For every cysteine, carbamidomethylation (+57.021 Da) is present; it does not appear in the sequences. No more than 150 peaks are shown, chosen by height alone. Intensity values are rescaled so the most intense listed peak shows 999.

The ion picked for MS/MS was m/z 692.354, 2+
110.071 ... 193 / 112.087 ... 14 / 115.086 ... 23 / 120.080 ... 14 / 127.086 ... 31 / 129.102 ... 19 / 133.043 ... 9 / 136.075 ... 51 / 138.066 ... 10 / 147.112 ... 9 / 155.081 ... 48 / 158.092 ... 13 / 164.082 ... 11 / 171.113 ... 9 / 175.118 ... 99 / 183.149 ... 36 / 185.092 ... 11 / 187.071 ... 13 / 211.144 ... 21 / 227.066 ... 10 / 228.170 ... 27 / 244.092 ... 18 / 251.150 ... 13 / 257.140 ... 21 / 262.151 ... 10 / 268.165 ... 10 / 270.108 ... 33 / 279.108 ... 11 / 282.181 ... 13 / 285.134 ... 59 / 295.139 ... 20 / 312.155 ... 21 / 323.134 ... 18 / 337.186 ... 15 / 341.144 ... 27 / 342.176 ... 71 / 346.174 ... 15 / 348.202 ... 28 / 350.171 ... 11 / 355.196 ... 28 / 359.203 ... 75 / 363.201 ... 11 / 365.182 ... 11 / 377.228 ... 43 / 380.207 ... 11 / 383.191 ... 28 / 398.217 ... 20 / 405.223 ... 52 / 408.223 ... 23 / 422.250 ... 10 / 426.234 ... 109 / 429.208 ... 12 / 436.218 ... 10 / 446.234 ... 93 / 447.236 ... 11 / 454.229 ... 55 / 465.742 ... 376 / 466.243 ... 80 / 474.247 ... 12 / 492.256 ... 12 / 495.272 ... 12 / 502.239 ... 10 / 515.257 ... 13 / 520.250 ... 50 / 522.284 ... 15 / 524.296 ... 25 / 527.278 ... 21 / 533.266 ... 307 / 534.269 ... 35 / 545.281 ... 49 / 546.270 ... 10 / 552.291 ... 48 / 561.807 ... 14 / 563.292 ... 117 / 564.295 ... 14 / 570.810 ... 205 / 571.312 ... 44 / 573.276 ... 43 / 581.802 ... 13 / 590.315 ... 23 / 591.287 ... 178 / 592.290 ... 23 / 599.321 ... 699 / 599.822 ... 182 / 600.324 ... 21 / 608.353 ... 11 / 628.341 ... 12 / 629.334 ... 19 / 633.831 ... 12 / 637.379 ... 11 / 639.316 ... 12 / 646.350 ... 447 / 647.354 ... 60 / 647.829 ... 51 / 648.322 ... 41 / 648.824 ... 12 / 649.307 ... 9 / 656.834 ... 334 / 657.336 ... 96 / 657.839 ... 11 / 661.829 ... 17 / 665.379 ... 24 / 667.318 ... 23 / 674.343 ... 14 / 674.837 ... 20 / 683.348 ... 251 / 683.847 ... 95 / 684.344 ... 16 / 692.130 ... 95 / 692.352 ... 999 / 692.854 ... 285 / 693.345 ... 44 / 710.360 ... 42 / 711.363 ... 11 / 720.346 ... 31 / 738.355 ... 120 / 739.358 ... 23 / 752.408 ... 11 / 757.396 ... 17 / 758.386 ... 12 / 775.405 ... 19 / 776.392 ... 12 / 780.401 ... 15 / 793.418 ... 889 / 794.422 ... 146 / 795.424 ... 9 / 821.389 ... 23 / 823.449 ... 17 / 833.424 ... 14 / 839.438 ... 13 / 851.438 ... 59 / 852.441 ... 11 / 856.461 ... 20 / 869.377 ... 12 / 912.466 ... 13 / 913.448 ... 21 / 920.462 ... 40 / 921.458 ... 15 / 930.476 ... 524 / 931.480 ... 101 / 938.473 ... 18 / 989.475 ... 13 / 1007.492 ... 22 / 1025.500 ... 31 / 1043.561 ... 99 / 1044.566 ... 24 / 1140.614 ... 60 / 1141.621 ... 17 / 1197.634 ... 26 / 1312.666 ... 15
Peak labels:
mz,ion
692.352,precursor++
793.418,y7+
599.321,y11++
930.476,y8+
646.350,y6+
465.742,y8++
656.834,y12++
533.266,y5+
692.854,precursor++ isotope
683.348,precursor-H2O++
570.810,y10++
110.071,immonium H
599.822,y11++ isotope
591.287,b6+
794.422,y7+ isotope
738.355,b7+
563.292,a6+
426.234,a5+
931.480,y8+ isotope
175.118,y1+
1043.561,y9+
657.336,y12++ isotope
683.847,precursor-H2O++ isotope
446.234,y4+
466.243,y8++ isotope
359.203,y3+
342.176,y3-NH3+
647.354,y6+ isotope
1140.614,y10+
851.438,b8+
285.134,int(HF)
454.229,b5+
405.223,int(GPLH)
647.829,y12-H2O++
155.081,int(GP)
571.312,y10++ isotope
573.276,b6-H2O+
710.360,a7+
648.322,y12-NH3++
920.462,b9-H2O+
183.149,int(PL-CO)
534.269,y5+ isotope
270.108,int(N[Deamidated]GP)
127.086,int(GP-CO)
1025.500,b10+
720.346,b7-H2O+
383.191,int(N[Deamidated]GPL)
348.202,int(PLH)
341.144,b4+
1197.634,y11+
1044.566,y9+ isotope
592.290,b6+ isotope
739.358,b7+ isotope
590.315,y11-H2O++
1007.492,b10-H2O+
211.144,int(PL)
913.448,y8-NH3+
600.324,y11++ 2nd isotope
257.140,int(HF-CO)
398.217,int(LHF)
775.405,y7-H2O+
938.473,b9+
244.092,b3+
323.134,b4-H2O+
1141.621,y10+ isotope
823.449,a8+
684.344,precursor-H2O++ 2nd isotope
921.458,b9-H2O+ isotope
522.284,y9++
1312.666,y12+
112.087,immonium R-NH3
833.424,b8-H2O+
120.080,immonium F
564.295,a6+ isotope
561.807,y10-H2O++
912.466,y8-H2O+
187.071,b2+
158.092,y1-NH3+
251.150,int(LH)
515.257,y5-H2O+
628.341,y6-H2O+
495.272,int(PLHF)
648.824,y12-NH3++ isotope
776.392,y7-NH3+
429.208,y4-NH3+
185.092,int(SP)
657.839,y12++ 2nd isotope
852.441,b8+ isotope
447.236,y4+ isotope
608.353,int(PLHFI)
711.363,a7+ isotope
268.165,int(GPL)
227.066,b3-NH3+
262.151,y2+
436.218,b5-H2O+
795.424,y7+ 2nd isotope
Call: AN[Deamidated]GPLHFISSPSR (0.99)
Formula: C61H94N18O19
Monoisotopic mass: 1382.6943 Da
Intensity explained: 89%

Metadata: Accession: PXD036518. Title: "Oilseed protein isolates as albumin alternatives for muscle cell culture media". The proteins underwent trypsin digestion. Setup: Orbitrap Exploris 480, HCD.